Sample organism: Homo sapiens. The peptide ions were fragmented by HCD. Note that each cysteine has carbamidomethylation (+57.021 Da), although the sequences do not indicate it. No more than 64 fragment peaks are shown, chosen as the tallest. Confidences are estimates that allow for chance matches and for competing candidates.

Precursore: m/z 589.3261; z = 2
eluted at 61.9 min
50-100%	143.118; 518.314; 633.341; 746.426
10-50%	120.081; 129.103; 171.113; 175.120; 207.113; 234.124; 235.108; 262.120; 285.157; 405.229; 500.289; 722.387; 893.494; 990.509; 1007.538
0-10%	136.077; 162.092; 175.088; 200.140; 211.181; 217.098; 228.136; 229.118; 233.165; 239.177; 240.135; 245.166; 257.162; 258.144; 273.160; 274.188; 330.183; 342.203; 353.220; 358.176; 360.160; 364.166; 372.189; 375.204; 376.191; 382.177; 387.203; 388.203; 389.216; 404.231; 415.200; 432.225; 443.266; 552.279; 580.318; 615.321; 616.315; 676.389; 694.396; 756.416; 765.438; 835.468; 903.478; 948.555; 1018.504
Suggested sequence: GLNFIDLMVR, probability 99%
Modifications: none | Theoretical neutral mass: 1176.6325 Da | Intensity explained: 77% | Bonds covered: 8 of 9 | Protein: Synaptic vesicle membrane protein VAT-1 homolog-like (VAT1L, Q9HCJ6) | Position in protein: 79-88 | Species: Homo sapiens | Residues the ladder does not order: G1-L2
Assigned peaks: 633.341 = y5, 746.426 = y6, 518.314 = y4, 143.118 = a2, 893.494 = y7, 1007.538 = y8, 285.157 = b3, 234.124 = NF-CO internal, 120.081 = F immonium, 171.113 = b2, 175.120 = y1, 405.229 = y3, 990.509 = y8-NH3, 262.120 = NF internal, 404.231 = a4, 432.225 = b4, 257.162 = a3, 274.188 = y2, 580.318 = p-H2O(2+), 375.204 = LNF internal, 388.203 = y3-NH3, 200.140 = LN-CO internal, 415.200 = b4-NH3, 360.160 = DLM internal, 229.118 = ID internal, 228.136 = LN internal, 616.315 = y5-NH3, 376.191 = FID internal, 342.203 = IDL internal